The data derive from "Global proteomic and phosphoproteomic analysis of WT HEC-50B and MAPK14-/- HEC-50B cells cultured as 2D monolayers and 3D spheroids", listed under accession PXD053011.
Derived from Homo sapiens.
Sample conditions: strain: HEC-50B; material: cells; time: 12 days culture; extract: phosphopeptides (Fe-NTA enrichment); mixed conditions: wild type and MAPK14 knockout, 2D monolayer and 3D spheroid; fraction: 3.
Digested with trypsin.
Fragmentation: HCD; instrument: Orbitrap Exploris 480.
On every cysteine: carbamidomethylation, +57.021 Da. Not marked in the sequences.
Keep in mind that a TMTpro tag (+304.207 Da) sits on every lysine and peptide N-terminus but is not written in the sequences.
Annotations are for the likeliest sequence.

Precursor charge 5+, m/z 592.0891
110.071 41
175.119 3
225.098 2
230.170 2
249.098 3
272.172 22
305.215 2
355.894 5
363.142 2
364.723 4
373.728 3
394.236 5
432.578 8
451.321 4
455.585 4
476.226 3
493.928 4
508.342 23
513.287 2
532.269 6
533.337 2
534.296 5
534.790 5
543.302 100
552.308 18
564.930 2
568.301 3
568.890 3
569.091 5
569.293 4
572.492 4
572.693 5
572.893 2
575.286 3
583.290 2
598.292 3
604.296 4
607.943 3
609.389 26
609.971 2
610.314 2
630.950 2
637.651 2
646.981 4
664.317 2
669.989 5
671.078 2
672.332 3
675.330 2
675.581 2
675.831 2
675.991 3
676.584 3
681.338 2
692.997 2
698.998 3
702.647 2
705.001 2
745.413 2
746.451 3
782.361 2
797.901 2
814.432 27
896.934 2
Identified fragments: 110.071 is H immonium, 305.215 is cleaved tag, 355.894 is b4(3+), 364.723 is y4-H2O(2+), 373.728 is y4(2+), 394.236 is b5(3+), 432.578 is b6(3+), 451.321 is y1, 508.342 is y2, 533.337 is b4(2+), 564.930 is b9(3+), 568.301 is y8(2+), 572.492 is prec-H3PO4(5+), 572.693 is prec-H3PO4(5+) iso1, 572.893 is prec-H3PO4(5+) iso2, 607.943 is b10(3+), 609.389 is y3, 681.338 is y10-H2O(2+), 746.451 is y4, 782.361 is y12-H3PO4(2+), 797.901 is b9-H3PO4(2+)
Top hit: GRKDDDS(ph)DDESQSSHTGK - 0.70; alternatively GRKDDDSDDESQS(ph)SHTGK - 0.10; alternatively GRKDDDSDDES(ph)QSSHTGK - 0.10; alternatively GRKDDDSDDESQSS(ph)HTGK - 0.10
These differ only in where the modification sits.
Source protein: E3 UFM1-protein ligase 1 (UFL1, O94874)
Precursor neutral mass: 2955.409 Da